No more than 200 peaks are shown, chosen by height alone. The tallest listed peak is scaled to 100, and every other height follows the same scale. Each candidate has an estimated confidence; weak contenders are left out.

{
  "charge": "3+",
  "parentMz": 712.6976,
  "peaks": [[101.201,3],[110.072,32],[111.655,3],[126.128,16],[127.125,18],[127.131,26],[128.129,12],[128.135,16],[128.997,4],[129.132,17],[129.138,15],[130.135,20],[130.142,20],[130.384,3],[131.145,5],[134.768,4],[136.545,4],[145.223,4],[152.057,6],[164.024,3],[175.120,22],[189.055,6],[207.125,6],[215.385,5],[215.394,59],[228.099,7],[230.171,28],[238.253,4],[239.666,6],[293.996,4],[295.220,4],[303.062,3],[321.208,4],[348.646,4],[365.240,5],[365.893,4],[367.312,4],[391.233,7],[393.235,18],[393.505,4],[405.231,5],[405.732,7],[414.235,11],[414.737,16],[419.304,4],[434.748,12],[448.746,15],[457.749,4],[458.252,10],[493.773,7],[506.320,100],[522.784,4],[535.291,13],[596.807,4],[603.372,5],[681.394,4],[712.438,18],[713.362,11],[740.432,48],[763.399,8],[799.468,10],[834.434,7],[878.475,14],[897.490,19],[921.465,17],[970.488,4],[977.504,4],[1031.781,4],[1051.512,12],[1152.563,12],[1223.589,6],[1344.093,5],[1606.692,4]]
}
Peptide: [+229.1629]-YIPHSSATESASASETLR (prob. 0.99)
Mods: a TMT 6/10/11-plex tag on the N-terminus | Calculated mass: 2135.0698 Da | Matched intensity: 59% | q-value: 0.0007 | Species: Homo sapiens | Measured neutral mass: 2135.071 Da | Order not shown by the fragments: A7-E9, S12-L17
Fragment matches:
110.072 immonium H
126.128 tag reporter
127.125 tag reporter
127.131 tag reporter
128.129 tag reporter
128.135 tag reporter
129.132 tag reporter
129.138 tag reporter
130.135 tag reporter
130.142 tag reporter
131.145 tag reporter
175.120 y1+
230.171 intact tag
365.240 a1+
393.235 b1+
405.231 b5-H2O++
414.235 b5++
448.746 b6-H2O++
457.749 b6++
506.320 b2+
603.372 b3+
712.438 a4+
740.432 b4+
763.399 y7+
834.434 y8+
921.465 y9+

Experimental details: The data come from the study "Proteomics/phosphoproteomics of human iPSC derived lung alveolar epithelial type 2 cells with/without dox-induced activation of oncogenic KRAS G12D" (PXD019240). The sample material stems from Homo sapiens. Experimental condition: strain: iPSC line with NKX2-1 GFP and SFTPC tdTomato reporters; material: iPSC-derived alveolar epithelial type 2 cells; genotype: doxycycline-inducible KRAS G12D in AAVS1; extract: whole proteome; tmt mix: doxycycline vs vehicle. Proteins were subjected to digestion with trypsin. Note that the instrument was Q Exactive HF-X. Processing: isotope clusters collapsed and converted to charge 1; other peaks left as measured.